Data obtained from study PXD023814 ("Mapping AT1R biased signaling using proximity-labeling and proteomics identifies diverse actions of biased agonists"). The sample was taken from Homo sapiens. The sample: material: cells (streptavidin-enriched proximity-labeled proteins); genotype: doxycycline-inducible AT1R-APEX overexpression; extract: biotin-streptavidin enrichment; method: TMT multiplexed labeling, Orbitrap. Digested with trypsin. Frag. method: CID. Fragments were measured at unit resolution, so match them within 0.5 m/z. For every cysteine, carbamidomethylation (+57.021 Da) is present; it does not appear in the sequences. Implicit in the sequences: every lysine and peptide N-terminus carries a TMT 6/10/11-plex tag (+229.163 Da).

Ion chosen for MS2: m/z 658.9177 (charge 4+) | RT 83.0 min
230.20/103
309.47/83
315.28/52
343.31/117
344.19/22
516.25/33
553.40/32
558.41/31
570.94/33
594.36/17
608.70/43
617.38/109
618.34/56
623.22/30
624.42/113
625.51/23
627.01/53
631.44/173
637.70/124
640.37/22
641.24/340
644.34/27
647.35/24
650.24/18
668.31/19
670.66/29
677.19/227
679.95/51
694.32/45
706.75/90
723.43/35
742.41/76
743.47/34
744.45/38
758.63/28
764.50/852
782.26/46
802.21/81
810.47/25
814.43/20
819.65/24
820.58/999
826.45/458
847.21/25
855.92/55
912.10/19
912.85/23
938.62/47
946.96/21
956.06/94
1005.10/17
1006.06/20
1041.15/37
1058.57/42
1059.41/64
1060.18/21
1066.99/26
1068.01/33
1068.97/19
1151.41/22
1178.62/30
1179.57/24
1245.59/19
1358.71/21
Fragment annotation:
ion	m/z
y4+	516.25
y6+	742.41
y11++	677.19
y14++	956.06
y14+++	637.70
y18+++	764.50
b1+	343.31
b3+	553.40
b4+	624.42
b5+	723.43
b6+	810.47
b8++	641.24
b15++	1059.41
b15+++	706.75
b18+++	820.58
a1+	315.28
b13+++ or y14-H2O+++	631.44
b4+ M+1	625.51
y6+ M+1	743.47
Leading candidate: LPLAVSLKPPFLRPELLDR
P(correct): 99%
Not ruled out: n/a
Bonds covered: 9 of 18
Measured neutral mass: 2631.642 Da
Residues the ladder does not order: P2-L3, L7-K8, P9-R13, P14-E15, L16-D18